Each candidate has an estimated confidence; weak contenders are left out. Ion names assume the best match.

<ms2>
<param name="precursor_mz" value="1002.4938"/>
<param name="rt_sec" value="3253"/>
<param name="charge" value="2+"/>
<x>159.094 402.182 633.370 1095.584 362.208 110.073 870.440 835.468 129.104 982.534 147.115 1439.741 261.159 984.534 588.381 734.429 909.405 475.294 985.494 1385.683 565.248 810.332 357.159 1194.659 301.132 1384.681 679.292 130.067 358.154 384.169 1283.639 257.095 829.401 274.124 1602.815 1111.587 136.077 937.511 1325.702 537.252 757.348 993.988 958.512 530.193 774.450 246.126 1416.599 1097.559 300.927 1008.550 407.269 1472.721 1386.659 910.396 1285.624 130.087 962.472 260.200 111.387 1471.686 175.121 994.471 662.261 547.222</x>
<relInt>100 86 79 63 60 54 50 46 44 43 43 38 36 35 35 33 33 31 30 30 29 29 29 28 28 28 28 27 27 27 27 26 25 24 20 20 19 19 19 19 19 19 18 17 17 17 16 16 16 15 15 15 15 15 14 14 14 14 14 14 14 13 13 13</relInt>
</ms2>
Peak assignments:
- 402.18: b3+
- 1095.58: y10+
- 362.21: y3+
- 110.07: immonium H
- 870.44: y15++
- 129.10: y1-H2O+
- 147.12: y1+
- 1439.74: y13+
- 261.16: y2+
- 588.38: y5+
- 909.41: b7+
- 475.29: y4+
- 565.25: b4+
- 810.33: b6+
- 1194.66: y11+
- 301.13: int(HY)
- 679.29: b5+
- 384.17: b3-H2O+
- 1602.82: y14+
- 136.08: immonium Y
- 937.51: y8+
- 1325.70: y12+
- 537.25: a4+
- 993.99: p-NH3++
- 774.45: y7+
- 1416.60: b12+
- 1008.55: y9+
- 130.09: y1-NH3+
- 662.26: b5-NH3+
Suggested sequence: YTHYNMVSAYADLLTNK
Estimated confidence: confident
Modifications: none | Elemental formula: C90H134N22O28S | Matched intensity: 51% | Backbone bonds with an ion: 14 of 16 | Protein match: dextransucrase (KIJ07_01180, A0ABS7V231) | Taxon: Leuconostoc gelidum | Residues whose order the peaks leave open: Y1-T2, A11-D12

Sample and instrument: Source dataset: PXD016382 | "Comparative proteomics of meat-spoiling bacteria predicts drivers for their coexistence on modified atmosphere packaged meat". Recorded for this sample: material: bacterial cells; medium: meat simulation medium; time: exponential growth phase. Cleavage enzyme: trypsin. Fragment spectra were generated by HCD and measured on Q Exactive HF-X.